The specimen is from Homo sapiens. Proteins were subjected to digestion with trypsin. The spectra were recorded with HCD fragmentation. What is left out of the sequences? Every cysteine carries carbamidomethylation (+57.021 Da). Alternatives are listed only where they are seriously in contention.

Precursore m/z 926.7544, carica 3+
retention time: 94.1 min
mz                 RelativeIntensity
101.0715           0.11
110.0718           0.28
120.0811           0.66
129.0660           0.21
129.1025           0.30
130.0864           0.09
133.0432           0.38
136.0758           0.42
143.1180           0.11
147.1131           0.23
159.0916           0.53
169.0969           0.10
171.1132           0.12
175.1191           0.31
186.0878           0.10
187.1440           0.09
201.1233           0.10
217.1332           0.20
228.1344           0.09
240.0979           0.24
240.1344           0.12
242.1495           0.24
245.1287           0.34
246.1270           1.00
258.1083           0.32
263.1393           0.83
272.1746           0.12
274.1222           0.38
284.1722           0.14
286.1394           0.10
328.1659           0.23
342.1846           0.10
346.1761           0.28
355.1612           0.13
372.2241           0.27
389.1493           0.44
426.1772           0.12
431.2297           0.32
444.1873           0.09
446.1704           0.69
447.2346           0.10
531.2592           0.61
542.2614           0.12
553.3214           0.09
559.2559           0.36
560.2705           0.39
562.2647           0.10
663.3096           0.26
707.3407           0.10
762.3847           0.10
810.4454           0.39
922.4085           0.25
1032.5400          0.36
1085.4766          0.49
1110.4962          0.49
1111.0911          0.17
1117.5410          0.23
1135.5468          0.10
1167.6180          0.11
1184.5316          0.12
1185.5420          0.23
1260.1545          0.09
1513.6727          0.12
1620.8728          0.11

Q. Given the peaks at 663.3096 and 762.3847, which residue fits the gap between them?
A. The spacing comes out at 99.0751. That corresponds to valine (V), residue mass 99.0684.

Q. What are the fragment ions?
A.
- 101.0715: immonium Q
- 110.0718: immonium H
- 120.0811: immonium F
- 129.1025: y1-H2O+
- 130.0864: y1-NH3+
- 133.0432: a1+
- 136.0758: immonium Y
- 143.1180: int GI-CO
- 147.1131: y1+
- 171.1132: int GI
- 201.1233: int TV
- 217.1332: int PF-CO
- 228.1344: int QV
- 245.1287: int PF
- 246.1270: a2+
- 263.1393: int VY
- 274.1222: b2+
- 284.1722: y2+
- 286.1394: int LDG
- 328.1659: int PFT-H2O
- 346.1761: int PFT
- 389.1493: b3+
- 446.1704: b4+
- 447.2346: y3+
- 531.2592: a5+
- 559.2559: b5+
- 560.2705: int PFTVD
- 562.2647: y4+
- 663.3096: y5+
- 707.3407: int PFTVDF
- 762.3847: y6+
- 922.4085: y7+
- 1085.4766: y8+
- 1184.5316: y9+
- 1513.6727: y12+

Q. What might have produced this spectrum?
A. CLDGIPFTVDFSNQVYCVTDYHK
Assignment confidence: 99%

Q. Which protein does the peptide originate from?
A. LIM domain-containing protein ajuba (AJUBA, Q96IF1), residues 435 to 457.

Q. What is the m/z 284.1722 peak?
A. At m/z 284.1722: y2+, corresponding to the last 2 residues (HK), charge 1+.

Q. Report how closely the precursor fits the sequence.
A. The computed m/z is 926.7561; the error is therefore -1.9 ppm.

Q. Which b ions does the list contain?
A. b2, b3, b4 and b5.